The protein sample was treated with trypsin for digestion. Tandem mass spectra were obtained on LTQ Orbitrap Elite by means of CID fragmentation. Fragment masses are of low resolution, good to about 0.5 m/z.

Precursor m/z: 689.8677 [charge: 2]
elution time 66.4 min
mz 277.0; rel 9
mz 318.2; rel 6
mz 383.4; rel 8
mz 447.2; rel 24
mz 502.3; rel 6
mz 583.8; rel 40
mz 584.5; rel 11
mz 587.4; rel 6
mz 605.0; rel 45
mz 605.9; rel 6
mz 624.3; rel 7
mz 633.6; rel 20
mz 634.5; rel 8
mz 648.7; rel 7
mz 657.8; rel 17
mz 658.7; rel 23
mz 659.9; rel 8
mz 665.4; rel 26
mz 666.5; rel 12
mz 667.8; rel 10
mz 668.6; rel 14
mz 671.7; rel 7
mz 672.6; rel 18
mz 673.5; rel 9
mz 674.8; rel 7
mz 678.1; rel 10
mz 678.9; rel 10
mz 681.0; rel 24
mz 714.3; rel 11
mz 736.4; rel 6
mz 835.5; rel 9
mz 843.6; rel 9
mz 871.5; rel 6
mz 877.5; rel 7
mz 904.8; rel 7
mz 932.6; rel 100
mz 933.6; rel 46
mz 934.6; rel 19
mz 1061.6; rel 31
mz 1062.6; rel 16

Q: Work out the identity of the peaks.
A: 502.3 y4 | 665.4 y5 | 835.5 y7 | 932.6 y8 | 1061.6 y9 | 605.0 y10²⁺ | 633.6 y11²⁺ | 318.2 b3 | 447.2 b4 | 714.3 b7 | 877.5 b8 | 624.3 y11-H2O²⁺ | 587.4 a6 | 681.0 p-H2O²⁺ | 666.5 y5 isotope | 933.6 y8 isotope | 1062.6 y9 isotope

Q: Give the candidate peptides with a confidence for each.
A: LGM[Oxidation]EPAVYELLK (99%)

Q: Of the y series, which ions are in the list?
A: y4, y5, y7, y8, y9, y10 and y11.